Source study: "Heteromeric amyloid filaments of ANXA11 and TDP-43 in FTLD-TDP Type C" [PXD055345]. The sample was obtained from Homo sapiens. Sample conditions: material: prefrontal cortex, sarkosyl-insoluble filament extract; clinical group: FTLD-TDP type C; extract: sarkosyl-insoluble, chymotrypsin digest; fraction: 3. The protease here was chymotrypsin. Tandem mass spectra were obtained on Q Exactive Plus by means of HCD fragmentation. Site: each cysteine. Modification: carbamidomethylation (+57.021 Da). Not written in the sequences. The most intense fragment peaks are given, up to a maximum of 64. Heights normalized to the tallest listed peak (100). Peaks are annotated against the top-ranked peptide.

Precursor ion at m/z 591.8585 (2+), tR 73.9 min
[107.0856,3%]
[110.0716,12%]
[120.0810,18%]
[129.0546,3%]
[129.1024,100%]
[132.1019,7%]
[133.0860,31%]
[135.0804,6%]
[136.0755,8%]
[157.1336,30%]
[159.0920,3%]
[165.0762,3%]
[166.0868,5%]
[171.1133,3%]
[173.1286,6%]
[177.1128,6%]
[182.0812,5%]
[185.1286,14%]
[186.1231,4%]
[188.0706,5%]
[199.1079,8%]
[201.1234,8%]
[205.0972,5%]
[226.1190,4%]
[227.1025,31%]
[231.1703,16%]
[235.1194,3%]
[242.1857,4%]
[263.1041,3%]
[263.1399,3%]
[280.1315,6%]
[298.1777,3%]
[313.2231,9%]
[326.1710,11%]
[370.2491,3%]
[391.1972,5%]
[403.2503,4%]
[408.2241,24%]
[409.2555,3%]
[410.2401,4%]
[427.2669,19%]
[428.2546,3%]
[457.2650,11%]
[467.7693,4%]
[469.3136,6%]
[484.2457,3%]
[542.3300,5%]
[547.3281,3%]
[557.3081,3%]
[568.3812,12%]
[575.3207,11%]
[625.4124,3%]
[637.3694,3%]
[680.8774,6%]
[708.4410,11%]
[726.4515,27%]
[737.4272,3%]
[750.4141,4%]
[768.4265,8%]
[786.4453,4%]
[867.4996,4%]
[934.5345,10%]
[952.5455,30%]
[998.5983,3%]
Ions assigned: y1 (132.1019), y2 (231.1703), y4 (457.2650), y10 (998.5983), b2 (185.1286), b4 (370.2491), b5 (469.3136), b6 (568.3812), b8 (726.4515), b10 (952.5455), b8-H2O (708.4410), b9-H2O++ (403.2503), b10-H2O (934.5345), b10-H2O++ (467.7693), a2 (157.1336), int PEV (326.1710)
Best candidate: ALGKVVGTPEVL
P(correct): 99%
Other contenders: none
Monoisotopic mass: 1181.7020 Da | Precursor mass error: +0.4 ppm | Share of listed intensity explained: 32% | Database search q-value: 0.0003 | Order taken from the database: A1-L2, G3-K4, G7-T8, P9-E10